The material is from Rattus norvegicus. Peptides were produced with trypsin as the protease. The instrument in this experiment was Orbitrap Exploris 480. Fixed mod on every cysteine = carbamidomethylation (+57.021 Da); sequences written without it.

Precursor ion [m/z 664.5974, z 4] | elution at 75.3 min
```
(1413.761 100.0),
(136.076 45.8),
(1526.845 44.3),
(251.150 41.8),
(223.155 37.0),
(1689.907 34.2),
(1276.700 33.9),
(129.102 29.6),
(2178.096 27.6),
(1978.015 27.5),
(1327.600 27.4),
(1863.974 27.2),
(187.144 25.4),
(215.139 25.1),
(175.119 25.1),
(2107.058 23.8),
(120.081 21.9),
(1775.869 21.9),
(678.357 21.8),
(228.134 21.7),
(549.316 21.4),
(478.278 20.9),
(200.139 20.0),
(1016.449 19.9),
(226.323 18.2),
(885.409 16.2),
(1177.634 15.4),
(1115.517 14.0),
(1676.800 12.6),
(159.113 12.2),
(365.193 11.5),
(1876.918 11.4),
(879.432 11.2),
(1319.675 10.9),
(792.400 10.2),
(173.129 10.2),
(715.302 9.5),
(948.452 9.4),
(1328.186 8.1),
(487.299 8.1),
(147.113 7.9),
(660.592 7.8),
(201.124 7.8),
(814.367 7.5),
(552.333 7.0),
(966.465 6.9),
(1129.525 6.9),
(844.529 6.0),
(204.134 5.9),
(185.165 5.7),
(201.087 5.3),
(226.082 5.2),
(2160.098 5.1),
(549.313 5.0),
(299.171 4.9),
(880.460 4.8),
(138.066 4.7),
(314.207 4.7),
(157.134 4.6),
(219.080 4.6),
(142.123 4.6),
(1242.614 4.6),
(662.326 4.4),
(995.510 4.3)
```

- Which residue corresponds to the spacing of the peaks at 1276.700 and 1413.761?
  The separation is 137.061, consistent with histidine (H) at residue mass 137.059.

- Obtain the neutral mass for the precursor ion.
  2654.360 Da, obtained as 4 × (m/z − 1.00728).

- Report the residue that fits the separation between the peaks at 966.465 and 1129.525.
  The observed gap, 163.060, agrees with the residue mass of tyrosine (Y), 163.063.

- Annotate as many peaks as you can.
  136.076 [immonium Y], 175.119 [y_1], 200.139 [internal LN-28], 201.087 [internal AE], 223.155 [a_2], 228.134 [internal LN], 251.150 [b_2], 299.171 [internal NLA], 365.193 [b_3], 478.278 [b_4], 487.299 [y_4], 549.313 [b_5], 678.357 [b_6], 792.400 [b_7], 879.432 [b_8], 880.460 [y_14-17^2], 948.452 [b_9-18], 966.465 [b_9], 1129.525 [b_10], 1177.634 [y_9], 1242.614 [b_11], 1276.700 [y_10], 1328.186 [prec^2], 1413.761 [y_11], 1526.845 [y_12], 1689.907 [y_13], 1863.974 [y_15], 1978.015 [y_16], 2107.058 [y_17], 2160.098 [y_18-18], 2178.096 [y_18]

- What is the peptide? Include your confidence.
  HLNLAENSSYIHVYRELEQAIR, probability 0.99
Probable co-eluting peptide: TLVMAVYDFDR [z=2] - 215.139 [b_2], 314.207 [b_3], 715.302 [y_5], 885.409 [y_7], 1016.449 [y_8], 1115.517 [y_9]